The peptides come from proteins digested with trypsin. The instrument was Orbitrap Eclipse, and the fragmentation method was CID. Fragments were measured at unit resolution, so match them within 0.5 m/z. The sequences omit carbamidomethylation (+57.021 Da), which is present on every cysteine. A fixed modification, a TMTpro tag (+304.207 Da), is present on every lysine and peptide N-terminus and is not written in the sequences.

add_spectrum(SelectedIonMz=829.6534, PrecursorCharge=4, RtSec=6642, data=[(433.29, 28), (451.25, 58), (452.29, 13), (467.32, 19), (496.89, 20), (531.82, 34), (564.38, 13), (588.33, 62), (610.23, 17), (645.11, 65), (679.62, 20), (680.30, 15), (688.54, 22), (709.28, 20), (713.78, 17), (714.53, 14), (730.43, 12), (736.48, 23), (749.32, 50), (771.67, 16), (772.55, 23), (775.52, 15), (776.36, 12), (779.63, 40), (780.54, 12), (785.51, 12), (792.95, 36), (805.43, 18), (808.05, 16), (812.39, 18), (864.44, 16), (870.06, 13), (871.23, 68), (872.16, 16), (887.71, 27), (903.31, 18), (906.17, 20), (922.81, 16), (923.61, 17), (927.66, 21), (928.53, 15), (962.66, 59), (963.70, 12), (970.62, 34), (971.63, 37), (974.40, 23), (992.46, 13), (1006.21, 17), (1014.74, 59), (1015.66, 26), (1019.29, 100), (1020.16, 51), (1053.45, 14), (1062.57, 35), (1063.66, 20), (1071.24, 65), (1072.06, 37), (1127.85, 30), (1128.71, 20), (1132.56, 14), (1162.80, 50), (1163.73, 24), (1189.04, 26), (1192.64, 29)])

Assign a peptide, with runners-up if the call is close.
QPDCGAEILSSLVVALHDNPWVCDCR
Posterior probability: 0.99

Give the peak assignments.
433.29 b1+, 496.89 y7++, 610.23 y4+, 709.28 y5+, 736.48 y11++, 805.43 b4+, 871.23 y14++, 887.71 b14++, 927.66 y15++, 970.62 b16-H2O++ or y16++, 974.40 y7-H2O+, 992.46 y7+, 1014.74 y17++, 1062.57 b7+, 1063.66 b7+ iso1, 1071.24 y18++, 1127.85 y19++, 1162.80 b19++

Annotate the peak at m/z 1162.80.
The peak at m/z 1162.80 comes from b19++, that is, the first 19 residues (QPDCGAEILSSLVVALHDN), charge 2+.